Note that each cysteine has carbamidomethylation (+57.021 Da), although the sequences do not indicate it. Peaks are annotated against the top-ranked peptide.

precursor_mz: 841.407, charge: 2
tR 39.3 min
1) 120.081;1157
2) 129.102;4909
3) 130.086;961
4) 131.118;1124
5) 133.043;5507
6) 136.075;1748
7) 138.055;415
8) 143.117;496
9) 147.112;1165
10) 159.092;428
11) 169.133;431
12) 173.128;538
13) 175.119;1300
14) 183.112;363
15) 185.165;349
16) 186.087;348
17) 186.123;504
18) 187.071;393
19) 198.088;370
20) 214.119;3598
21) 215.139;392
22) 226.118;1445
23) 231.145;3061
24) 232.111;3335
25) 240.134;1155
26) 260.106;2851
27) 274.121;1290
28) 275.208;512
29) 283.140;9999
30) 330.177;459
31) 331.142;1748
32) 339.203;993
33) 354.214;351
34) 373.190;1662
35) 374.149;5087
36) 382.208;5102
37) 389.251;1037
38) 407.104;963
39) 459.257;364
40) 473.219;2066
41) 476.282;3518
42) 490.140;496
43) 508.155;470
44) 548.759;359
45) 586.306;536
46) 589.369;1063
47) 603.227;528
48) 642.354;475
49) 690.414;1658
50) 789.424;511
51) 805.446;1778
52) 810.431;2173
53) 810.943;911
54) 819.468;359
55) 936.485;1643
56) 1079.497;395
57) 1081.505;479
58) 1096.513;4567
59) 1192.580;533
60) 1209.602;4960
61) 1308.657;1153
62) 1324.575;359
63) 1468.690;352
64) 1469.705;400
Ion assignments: {"y1 +K": 147.11, "y2 +K": 275.21, "y3 +N": 389.25, "y4 +S": 476.28, "y5 +I": 589.37, "y6 +T": 690.41, "y7 +D": 805.45, "y8 +M": 936.49, "y9 +C": 1096.51, "y9++": 548.76, "y10 +I": 1209.60, "y11 +V": 1308.66, "y12 +C": 1468.69, "b2 +(carb)-GI": 214.12, "b3 +C": 374.15, "b4 +V": 473.22, "b5 +I": 586.31, "y1-H2O": 129.10, "y1-NH3": 130.09, "y4-NH3": 459.26, "y9-NH3": 1079.50, "y10-NH3": 1192.58, "a2": 186.12, "int. SNK": 330.18, "int. ICV": 373.19, "int. CMD": 407.10, "int. CMDT": 508.16, "immonium C(cam)": 133.04, "y12 13C": 1469.71}
Shortlist:
1. (carb)-GICVICMDTISNKK - 0.99
Mods: carbamylation on the N-terminus
Calculated mass: 1680.7997 Da
Share of listed intensity explained: 52%
Protein's organism: Homo sapiens
Observed mass: 1680.799 Da
Stretches of unproven order: G1-I2

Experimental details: The material is from Homo sapiens. Sample details: material: lung tissue; clinical group: lung squamous cell carcinoma tumor; method: label-free LC-MS/MS, Q Exactive, basic reversed-phase fractionation; fraction: bRPLC fraction 01. Cleavage enzyme: trypsin. Note that fragmentation was by HCD.